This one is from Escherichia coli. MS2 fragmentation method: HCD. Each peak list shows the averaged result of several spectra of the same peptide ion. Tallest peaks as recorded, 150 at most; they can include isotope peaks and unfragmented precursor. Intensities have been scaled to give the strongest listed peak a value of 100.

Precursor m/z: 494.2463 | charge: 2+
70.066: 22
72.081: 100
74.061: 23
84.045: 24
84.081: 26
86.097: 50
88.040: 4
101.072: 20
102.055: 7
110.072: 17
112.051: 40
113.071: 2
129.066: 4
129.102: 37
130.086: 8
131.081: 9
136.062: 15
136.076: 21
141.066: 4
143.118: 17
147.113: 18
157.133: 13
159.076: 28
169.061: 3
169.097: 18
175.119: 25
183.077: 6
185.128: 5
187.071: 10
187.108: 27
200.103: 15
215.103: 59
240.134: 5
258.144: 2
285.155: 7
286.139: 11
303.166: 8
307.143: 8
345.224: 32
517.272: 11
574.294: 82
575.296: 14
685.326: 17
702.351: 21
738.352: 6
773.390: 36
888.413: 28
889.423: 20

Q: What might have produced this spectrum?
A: VDAQGGDGIR - 0.99

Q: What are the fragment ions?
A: 72.08 is immonium V; 574.29 is y6; 215.10 is b2; 86.10 is immonium L/I; 773.39 is y8; 345.22 is y3; 159.08 is DA-CO internal; 888.41 is y9; 187.11 is a2; 175.12 is y1; 84.05 is immonium Q-NH3; 702.35 is y7; 889.42 is y9 M+1; 101.07 is immonium Q; 685.33 is y7-NH3; 200.10 is AQ internal; 575.30 is y6 M+1; 286.14 is b3; 517.27 is y5; 187.07 is DA internal; 88.04 is immonium D; 258.14 is a3

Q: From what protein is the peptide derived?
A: Fructose-6-phosphate aldolase 2 (fsaB, P32669), residues 135 to 144.

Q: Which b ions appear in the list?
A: b2 and b3.

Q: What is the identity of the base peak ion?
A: The peak at m/z 72.081 comes from immonium V, that is, the immonium ion of valine.

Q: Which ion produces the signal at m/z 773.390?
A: The ion observed at m/z 773.390 is y8. It represents the last 8 residues (AQGGDGIR), charge 1+.